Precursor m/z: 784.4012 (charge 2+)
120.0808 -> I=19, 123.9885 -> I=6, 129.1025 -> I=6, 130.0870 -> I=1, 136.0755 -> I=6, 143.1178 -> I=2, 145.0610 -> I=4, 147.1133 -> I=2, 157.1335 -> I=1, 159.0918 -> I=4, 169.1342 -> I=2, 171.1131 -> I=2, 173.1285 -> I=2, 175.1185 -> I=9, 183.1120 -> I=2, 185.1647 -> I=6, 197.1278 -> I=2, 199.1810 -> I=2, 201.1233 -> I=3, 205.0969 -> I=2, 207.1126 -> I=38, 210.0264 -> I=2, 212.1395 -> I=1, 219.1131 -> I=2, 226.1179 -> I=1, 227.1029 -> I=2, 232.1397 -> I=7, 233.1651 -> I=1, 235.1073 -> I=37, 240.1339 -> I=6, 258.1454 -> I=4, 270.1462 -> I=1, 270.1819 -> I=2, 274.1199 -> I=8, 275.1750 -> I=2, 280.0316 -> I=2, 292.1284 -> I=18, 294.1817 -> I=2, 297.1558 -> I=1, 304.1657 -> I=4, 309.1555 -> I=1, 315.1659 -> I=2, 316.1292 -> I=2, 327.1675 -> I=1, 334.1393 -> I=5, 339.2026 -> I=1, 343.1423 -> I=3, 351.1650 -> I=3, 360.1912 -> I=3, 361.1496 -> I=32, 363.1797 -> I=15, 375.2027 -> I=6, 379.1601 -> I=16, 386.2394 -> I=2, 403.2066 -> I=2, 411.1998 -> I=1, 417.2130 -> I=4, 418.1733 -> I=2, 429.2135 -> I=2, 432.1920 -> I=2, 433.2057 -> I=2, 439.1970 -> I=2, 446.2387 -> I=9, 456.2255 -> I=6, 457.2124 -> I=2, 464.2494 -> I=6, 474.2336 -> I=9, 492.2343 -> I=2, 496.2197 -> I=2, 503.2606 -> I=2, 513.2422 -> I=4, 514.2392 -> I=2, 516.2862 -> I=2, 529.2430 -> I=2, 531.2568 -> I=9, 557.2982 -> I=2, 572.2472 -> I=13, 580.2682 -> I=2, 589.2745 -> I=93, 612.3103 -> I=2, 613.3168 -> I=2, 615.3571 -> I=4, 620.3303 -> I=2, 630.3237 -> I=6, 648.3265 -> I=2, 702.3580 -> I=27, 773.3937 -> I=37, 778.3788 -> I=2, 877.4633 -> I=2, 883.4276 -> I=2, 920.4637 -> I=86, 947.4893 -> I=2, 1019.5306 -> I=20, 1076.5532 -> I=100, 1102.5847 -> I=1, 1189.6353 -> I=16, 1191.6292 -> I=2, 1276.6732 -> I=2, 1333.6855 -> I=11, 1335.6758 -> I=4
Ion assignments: 175.1185 = y1 | 232.1397 = y2 | 363.1797 = y3 | 589.2745 = y5 | 702.3580 = y6 | 773.3937 = y7 | 920.4637 = y8 | 1019.5306 = y9 | 1076.5532 = y10 | 1189.6353 = y11 | 1276.6732 = y12 | 1333.6855 = y13 | 235.1073 = b2 | 292.1284 = b3 | 379.1601 = b4 | 648.3265 = b7 | 572.2472 = y5-NH3 | 274.1199 = b3-H2O | 361.1496 = b4-H2O | 474.2336 = b5-H2O | 531.2568 = b6-H2O | 630.3237 = b7-H2O | 207.1126 = a2 | 351.1650 = a4 | 143.1178 = int(IG-CO) | 145.0610 = int(GS) | 171.1131 = int(IG) | 173.1285 = int(SI-CO) | 183.1120 = int(SI-H2O) | 201.1233 = int(SI) | 205.0969 = int(FG) | 219.1131 = int(FA) | 227.1029 = int(PE) | 240.1339 = int(GSI-H2O) | 258.1454 = int(GSI) | 270.1819 = int(IGV) | 304.1657 = int(GVF) | 315.1659 = int(GSIG) | 375.2027 = int(GVFA) | 120.0808 = F immonium
Proposed sequence: SFGSIGVFAIPEMGR [0.99]
Modifications: none; Molecular formula: C71H110N18O20S; Calculated monoisotopic mass: 1566.7864 Da; Bond coverage: 12 of 14; Neutral mass: 1566.788 Da

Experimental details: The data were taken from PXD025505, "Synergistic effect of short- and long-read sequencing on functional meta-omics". Conditions of this sample: organism: human gut metagenome; material: feces; clinical group: healthy; extract: protein fraction from sequential DNA/RNA/protein extraction, in-gel tryptic digest. Enzymatic digestion was performed using trypsin. Source instrument: Q Exactive HF.